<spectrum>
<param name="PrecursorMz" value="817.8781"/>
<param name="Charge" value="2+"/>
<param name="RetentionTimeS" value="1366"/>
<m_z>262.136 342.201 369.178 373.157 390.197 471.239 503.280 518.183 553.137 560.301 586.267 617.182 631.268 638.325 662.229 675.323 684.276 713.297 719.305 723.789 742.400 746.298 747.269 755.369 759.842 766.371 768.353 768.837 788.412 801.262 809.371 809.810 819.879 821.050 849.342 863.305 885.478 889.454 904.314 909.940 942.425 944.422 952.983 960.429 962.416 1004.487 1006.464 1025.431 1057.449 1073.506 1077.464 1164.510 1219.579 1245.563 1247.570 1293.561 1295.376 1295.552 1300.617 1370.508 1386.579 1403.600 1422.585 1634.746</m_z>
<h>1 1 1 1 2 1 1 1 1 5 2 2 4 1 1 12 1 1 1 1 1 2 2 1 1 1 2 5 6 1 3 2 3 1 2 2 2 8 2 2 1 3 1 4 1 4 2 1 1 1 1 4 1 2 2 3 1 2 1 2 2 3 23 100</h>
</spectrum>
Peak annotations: {"262.136": "y2", "342.201": "b3", "390.197": "y3", "471.239": "b4", "503.280": "y4", "560.301": "y5", "631.268": "b5", "675.323": "y6", "746.298": "b6", "759.842": "y13-NH3++", "768.353": "y13++", "788.412": "y7", "809.371": "precursor-NH3++", "889.454": "y8", "942.425": "b8-H2O", "960.429": "b8", "1004.487": "y9", "1057.449": "b9-H2O", "1164.510": "y10", "1245.563": "b11", "1293.561": "y11", "1422.585": "y12", "1634.746": "precursor"}
Proposed peptide: VIEEC[Carbamidomethyl]DTIDGIQDK
Assignment confidence: very high
PTMs: carbamidomethylation on C5
Matched intensity: 74%
Backbone bonds with an ion: 12 of 13
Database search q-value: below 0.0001
Source protein: Carboxylic ester hydrolase (PDIGIT_LOCUS9791, A0A9W4UKR8)
Organism: Periconia digitata
Precursor neutral mass: 1633.742 Da
Residues whose order the peaks leave open: D13-K14

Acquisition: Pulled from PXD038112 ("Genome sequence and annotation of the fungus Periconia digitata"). Source organism: Periconia digitata. Conditions of this sample: strain: Y3 (CNCM I-4278); material: mycelium. Digestion: trypsin. The instrument in this experiment was timsTOF Pro.